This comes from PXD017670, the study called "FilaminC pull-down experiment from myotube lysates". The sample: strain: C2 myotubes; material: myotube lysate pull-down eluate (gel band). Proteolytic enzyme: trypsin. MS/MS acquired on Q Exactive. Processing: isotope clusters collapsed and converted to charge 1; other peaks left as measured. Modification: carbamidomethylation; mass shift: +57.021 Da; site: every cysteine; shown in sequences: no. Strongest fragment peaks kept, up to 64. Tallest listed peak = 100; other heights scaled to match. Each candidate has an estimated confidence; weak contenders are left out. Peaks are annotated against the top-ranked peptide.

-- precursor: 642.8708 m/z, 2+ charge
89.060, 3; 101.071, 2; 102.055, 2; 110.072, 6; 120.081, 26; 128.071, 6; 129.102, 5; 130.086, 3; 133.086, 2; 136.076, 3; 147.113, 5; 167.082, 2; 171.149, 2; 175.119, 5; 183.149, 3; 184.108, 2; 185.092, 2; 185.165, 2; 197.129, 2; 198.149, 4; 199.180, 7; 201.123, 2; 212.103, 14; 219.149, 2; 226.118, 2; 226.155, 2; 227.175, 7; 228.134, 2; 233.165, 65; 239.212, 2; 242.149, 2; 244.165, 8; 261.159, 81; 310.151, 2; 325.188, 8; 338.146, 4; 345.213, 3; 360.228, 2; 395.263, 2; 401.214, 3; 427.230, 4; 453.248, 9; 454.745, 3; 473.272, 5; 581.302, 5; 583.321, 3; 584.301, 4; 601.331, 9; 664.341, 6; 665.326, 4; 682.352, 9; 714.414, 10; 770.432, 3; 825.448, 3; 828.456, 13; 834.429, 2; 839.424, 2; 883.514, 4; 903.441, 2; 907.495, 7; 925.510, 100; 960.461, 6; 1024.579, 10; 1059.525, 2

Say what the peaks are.
ion	m/z
y1	147.11
y2	244.17
y3	345.21
y4	473.27
y5	601.33
y6	714.41
y7	828.46
y8	925.51
y9	1024.58
b2	261.16
b3	360.23
y1-H2O	129.10
y1-NH3	130.09
y2-H2O	226.16
y5-H2O	583.32
y5-NH3	584.30
y8-H2O	907.50
y8-NH3^2	454.75
a2	233.17
int. PN-CO	184.11
int. VP	197.13
int. PN	212.10
int. NI	228.13
int. IQ	242.15
int. PNI	325.19
int. PNIQ	453.25
int. PNIQQ	581.30
int. PNIQQT	682.35
immonium Q	101.07
immonium F	120.08

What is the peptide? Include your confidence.
LFVPNIQQTPK
Reliability: 0.99

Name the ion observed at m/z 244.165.
What appears at m/z 244.165 is y2, namely the last 2 residues (PK), charge 1+.

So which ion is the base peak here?
At m/z 925.510: y8, corresponding to the last 8 residues (PNIQQTPK), charge 1+.

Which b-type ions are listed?
b2 and b3.

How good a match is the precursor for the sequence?
Computed m/z 642.8692, giving +2.5 ppm error.